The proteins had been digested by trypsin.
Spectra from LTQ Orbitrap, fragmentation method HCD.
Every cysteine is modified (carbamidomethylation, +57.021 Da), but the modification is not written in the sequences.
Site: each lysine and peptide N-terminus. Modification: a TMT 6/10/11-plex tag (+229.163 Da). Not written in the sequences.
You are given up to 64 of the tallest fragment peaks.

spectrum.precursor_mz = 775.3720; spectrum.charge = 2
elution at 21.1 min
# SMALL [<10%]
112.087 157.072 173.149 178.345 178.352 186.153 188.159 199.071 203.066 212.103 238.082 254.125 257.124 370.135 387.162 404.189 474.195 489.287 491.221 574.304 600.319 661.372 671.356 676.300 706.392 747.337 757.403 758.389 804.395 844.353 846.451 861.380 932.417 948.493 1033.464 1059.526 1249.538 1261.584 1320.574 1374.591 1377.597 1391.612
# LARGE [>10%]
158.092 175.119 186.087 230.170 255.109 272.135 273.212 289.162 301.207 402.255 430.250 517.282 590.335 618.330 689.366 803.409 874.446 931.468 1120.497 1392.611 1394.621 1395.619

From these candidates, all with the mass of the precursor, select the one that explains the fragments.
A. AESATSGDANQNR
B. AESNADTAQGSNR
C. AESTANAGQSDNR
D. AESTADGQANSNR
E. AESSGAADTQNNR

AESTANAGQSDNR, labeled C.

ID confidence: secure, 99%
What each peak is: {"immonium R-NH3": 112.087, "y1-NH3": 158.092, "y1": 175.119, "int. AN": 186.087, "int. SD": 203.066, "intact tag": 230.170, "int. ANA": 257.124, "y2-NH3": 272.135, "a1": 273.212, "y2": 289.162, "b1": 301.207, "y3-NH3": 387.162, "a2": 402.255, "y3": 404.189, "b2": 430.250, "y4-NH3": 474.195, "a3": 489.287, "y4": 491.221, "b3": 517.282, "a4": 590.335, "b4-H2O": 600.319, "b4": 618.330, "a5": 661.372, "b5-H2O": 671.356, "y6": 676.300, "b5": 689.366, "y7": 747.337, "b6": 803.409, "y8-NH3": 844.353, "a7": 846.451, "y8": 861.380, "b7": 874.446, "b8": 931.468, "y9": 932.417, "y10": 1033.464, "b9": 1059.526, "y11": 1120.497, "y12": 1249.538, "b11": 1261.584}